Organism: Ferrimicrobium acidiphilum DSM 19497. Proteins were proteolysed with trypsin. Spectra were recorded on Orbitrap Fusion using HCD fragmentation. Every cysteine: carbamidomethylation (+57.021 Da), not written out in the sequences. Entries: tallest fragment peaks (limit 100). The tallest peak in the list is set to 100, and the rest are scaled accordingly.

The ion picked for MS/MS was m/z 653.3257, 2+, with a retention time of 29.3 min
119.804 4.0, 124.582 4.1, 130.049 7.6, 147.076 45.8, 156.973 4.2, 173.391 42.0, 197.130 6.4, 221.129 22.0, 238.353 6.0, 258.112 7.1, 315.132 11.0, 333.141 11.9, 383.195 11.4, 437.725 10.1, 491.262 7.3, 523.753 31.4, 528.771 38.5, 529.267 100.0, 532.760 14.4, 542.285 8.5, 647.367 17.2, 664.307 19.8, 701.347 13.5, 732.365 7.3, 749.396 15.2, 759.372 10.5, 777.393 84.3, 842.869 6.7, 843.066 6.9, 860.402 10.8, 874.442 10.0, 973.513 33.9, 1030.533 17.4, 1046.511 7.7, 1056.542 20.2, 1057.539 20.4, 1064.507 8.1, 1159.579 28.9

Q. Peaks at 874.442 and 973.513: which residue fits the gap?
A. The gap amounts to 99.071; the matching residue is valine (V) at residue mass 99.068.

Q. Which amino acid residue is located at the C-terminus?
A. That is glutamine (Q).

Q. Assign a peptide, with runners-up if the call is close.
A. GHPSLGDIPVGEQ
ID confidence: very strong
Close rivals: nothing close

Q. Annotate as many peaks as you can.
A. {"147.076": "y1", "333.141": "y3", "529.267": "y5", "664.307": "b7", "777.393": "b8", "874.442": "b9", "437.725": "b9 2+", "973.513": "b10", "1030.533": "b11", "1159.579": "b12", "130.049": "y1-NH3", "258.112": "y2-H2O", "315.132": "y3-H2O", "759.372": "b8-H2O", "749.396": "a8", "197.130": "internal-PV", "383.195": "internal-GDIP"}

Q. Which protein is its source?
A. 2-oxoisovalerate dehydrogenase subunit alpha (bkdA, A0A0D8FVA3), residues 110 to 122.